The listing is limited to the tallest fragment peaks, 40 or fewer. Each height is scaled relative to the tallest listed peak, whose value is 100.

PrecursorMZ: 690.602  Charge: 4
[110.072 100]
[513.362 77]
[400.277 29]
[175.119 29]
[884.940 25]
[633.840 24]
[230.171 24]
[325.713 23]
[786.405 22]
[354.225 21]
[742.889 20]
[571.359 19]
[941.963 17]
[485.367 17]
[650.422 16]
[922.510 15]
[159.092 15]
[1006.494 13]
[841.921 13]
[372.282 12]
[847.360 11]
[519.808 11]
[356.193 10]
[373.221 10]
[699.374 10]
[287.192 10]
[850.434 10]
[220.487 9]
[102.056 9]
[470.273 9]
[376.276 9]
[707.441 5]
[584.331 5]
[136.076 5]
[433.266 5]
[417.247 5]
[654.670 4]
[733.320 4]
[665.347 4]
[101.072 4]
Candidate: (tmt)-GLLHGWS(ph)QSSTEEVPRDVVPTR
Confidence: 95%
Other candidates: -
Explained intensity: 86%
Cleavages seen: 15 of 21
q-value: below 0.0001
From protein: Sorbin and SH3 domain-containing protein 2 (Sorbs2, Q3UTJ2)
Protein positions: 568-589
Organism: Mus musculus
Neutral mass: 2758.379 Da
Order not shown by the fragments: W6-S7, T11-E12, P15-D17, P20-T21
Fragment annotation:
[110.072 100] (imm(H))
[513.362 77] (b3)
[400.277 29] (b2)
[175.119 29] (y1)
[884.940 25] (y16-98^2+)
[633.840 24] (unassigned)
[230.171 24] (cleaved tag)
[325.713 23] (b4^2+)
[786.405 22] (y14^2+)
[354.225 21] (b5^2+)
[742.889 20] (y13^2+)
[571.359 19] (y5)
[941.963 17] (unassigned)
[485.367 17] (a3)
[650.422 16] (b4)
[922.510 15] (y8-17)
[159.092 15] (imm(W))
[1006.494 13] (y18-98^2+)
[841.921 13] (y15-17^2+)
[372.282 12] (a2)
[847.360 11] (unassigned)
[519.808 11] (y9^2+)
[356.193 10] (y3-17)
[373.221 10] (y3)
[699.374 10] (y12^2+)
[287.192 10] (b1)
[850.434 10] (y15^2+)
[220.487 9] (unassigned)
[102.056 9] (imm(E))
[470.273 9] (y8^2+)
[376.276 9] (unassigned)
[707.441 5] (b5)
[584.331 5] (y10^2+)
[136.076 5] (unassigned)
[433.266 5] (unassigned)
[417.247 5] (unassigned)
[654.670 4] (unassigned)
[733.320 4] (unassigned)
[665.347 4] (unassigned)
[101.072 4] (imm(Q))

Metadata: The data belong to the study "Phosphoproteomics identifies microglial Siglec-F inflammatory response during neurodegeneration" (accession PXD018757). The sample comes from Mus musculus. Sample details: method: TMT labelled, phosphopeptide enrichment, LC-MS/MS. The peptides result from digestion with trypsin. Tandem mass spectra were obtained by HCD.